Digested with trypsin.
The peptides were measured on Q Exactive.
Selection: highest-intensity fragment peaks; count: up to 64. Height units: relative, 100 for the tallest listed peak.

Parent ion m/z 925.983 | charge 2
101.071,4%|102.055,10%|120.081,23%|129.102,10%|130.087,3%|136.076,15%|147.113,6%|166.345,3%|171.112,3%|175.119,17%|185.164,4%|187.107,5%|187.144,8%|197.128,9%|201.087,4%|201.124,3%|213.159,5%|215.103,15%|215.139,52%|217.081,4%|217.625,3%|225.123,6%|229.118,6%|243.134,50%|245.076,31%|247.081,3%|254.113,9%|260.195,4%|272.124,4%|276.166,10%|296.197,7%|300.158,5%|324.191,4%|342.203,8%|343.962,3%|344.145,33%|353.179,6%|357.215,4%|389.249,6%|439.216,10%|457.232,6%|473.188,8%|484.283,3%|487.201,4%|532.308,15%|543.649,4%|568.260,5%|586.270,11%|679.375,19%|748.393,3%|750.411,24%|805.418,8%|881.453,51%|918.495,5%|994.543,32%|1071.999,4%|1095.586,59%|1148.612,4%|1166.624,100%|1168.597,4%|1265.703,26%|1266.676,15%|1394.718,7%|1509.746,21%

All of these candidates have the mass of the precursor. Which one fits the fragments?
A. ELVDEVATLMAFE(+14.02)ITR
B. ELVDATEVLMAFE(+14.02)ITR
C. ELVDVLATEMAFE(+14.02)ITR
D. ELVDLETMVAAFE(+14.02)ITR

Answer: A, ELVDEVATLMAFE(+14.02)ITR.

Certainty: strong, 90%
Annotated peaks:
  102.055 a1
  120.081 imm. F
  171.112 int. VA
  175.119 y1
  185.164 int. LV-CO
  187.107 int. VD-CO
  201.124 int. EV-CO
  213.159 int. LV
  215.103 int. VD
  215.139 a2
  217.081 int. DE-CO
  225.123 b2-H2O
  229.118 int. EV
  243.134 b2
  245.076 int. DE
  276.166 y2
  300.158 int. EVA
  324.191 b3-H2O
  342.203 b3
  344.145 int. VDE
  389.249 y3
  439.216 b4-H2O
  457.232 b4
  532.308 y4
  568.260 b5-H2O
  586.270 b5
  679.375 y5
  750.411 y6
  881.453 y7
  994.543 y8
  1095.586 y9
  1148.612 y10-H2O
  1166.624 y10
  1265.703 y11
  1394.718 y12
  1509.746 y13